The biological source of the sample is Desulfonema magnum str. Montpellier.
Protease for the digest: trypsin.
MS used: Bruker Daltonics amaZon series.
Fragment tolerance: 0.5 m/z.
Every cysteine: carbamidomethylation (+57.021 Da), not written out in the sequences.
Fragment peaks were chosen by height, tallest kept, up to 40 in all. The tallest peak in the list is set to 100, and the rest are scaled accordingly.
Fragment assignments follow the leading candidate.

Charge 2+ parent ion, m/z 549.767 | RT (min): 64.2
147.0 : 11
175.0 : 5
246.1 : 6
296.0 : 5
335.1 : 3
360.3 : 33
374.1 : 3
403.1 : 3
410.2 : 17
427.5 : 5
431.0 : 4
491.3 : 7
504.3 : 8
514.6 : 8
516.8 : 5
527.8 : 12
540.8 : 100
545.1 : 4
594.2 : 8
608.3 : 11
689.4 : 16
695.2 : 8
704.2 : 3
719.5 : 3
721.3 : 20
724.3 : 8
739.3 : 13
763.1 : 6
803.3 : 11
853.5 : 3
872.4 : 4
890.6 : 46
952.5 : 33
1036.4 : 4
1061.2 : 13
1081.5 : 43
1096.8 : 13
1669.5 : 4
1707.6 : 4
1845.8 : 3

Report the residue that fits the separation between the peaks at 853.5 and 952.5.
The residue matching the gap of 99.0 is valine (V), residue mass 99.1.

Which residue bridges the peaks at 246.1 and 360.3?
Difference 114.2, in line with asparagine (N) (residue mass 114.0).

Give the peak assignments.
147.0 [y1], 246.1 [y2], 360.3 [y3], 491.3 [y4], 689.4 [y6], 803.3 [y8], 890.6 [y9], 410.2 [b5], 608.3 [b7], 739.3 [b8], 853.5 [b9], 952.5 [b10], 872.4 [y9-H2O], 335.1 [b4-H2O], 721.3 [b8-H2O], 540.8 [precursor-H2O^2]

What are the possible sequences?
[-17.0265]-QPSGGPTMNVK
Chance of being right: 0.99

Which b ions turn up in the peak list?
b5, b7, b8, b9 and b10.

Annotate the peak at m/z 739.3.
The peak at m/z 739.3 is the ion b8, which here means the first 8 residues (QPSGGPTM), charge 1+.